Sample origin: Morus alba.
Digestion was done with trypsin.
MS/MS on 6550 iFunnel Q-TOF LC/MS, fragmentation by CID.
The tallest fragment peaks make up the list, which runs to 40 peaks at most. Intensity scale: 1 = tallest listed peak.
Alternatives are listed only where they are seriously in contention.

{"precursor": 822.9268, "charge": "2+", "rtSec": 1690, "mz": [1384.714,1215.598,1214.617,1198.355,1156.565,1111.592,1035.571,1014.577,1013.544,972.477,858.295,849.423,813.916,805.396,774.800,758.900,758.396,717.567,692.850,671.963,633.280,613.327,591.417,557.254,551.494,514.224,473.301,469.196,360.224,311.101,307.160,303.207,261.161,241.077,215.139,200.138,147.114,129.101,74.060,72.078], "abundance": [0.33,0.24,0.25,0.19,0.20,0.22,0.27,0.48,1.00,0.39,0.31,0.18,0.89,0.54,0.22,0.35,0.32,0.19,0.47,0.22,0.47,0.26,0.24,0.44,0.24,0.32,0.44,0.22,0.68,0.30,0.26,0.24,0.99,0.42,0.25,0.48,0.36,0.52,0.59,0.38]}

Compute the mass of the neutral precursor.
It is 1643.839 Da, since (m/z − 1.00728) × 2 gives that value.

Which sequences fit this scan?
ESTLSNPDKAEIVNK (confidence 99%)

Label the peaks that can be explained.
74.060 immonium T
129.101 y1-18
147.114 y1
261.161 y2
360.224 y3
473.301 y4
692.850 b13^2+
758.396 y14^2+
758.900 y14^2+ M+1
813.916 parent-18^2+
972.477 b9
1013.544 y9
1214.617 y11
1384.714 b13